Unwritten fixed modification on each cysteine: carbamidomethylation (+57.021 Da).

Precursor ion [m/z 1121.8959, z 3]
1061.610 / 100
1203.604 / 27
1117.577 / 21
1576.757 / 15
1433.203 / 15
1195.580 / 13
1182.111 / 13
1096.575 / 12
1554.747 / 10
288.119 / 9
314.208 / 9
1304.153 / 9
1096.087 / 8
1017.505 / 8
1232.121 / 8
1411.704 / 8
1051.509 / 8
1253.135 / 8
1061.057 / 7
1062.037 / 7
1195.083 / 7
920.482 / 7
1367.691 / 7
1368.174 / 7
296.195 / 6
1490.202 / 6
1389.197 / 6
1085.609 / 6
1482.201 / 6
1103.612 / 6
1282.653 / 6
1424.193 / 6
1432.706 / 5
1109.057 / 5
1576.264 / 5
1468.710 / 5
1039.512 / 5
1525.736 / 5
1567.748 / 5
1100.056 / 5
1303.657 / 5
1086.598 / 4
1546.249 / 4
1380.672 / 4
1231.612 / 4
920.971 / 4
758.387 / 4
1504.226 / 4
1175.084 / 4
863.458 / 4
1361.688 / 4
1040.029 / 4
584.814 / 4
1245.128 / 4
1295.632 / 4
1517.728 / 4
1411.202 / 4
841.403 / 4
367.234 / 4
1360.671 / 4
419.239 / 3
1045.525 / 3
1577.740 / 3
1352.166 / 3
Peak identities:
mz,ion
419.24,y3
584.81,y9²⁺
863.46,y15²⁺
920.48,y16²⁺
1017.51,y18²⁺
1117.58,y20²⁺
1175.08,y21²⁺
1203.60,y22²⁺
1253.14,y23²⁺
1303.66,y24²⁺
1360.67,y25²⁺
1389.20,y26²⁺
1432.71,y27²⁺
1490.20,y28²⁺
1525.74,y29²⁺
1576.26,y30²⁺
314.21,b3
1109.06,y20-NH3²⁺
1195.08,y22-NH3²⁺
1352.17,y25-NH3²⁺
1380.67,y26-NH3²⁺
1424.19,y27-NH3²⁺
1567.75,y30-NH3²⁺
296.20,b3-H2O
367.23,b4-H2O
841.40,b9-H2O
288.12,internal TAD
1195.58,y22-NH3²⁺ iso1
1304.15,y24²⁺ iso1
1433.20,y27²⁺ iso1
1576.76,y30²⁺ iso1
Interpretation: VITADSGNTVGDLSGHNGTVNSVSYK[+43.0058]ATRPFR
Match probability: 0.85
Other contenders: another sequence or form [0.15]
From protein: Actin-interacting protein 1 (DPMN_067176, A0A9D4BL51)
Protein's organism: Dreissena polymorpha
Neutral mass: 3362.666 Da

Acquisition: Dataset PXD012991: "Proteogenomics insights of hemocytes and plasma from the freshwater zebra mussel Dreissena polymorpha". The sample analysed here came from Dreissena polymorpha. The enzyme used for digestion was trypsin. Run on Q Exactive.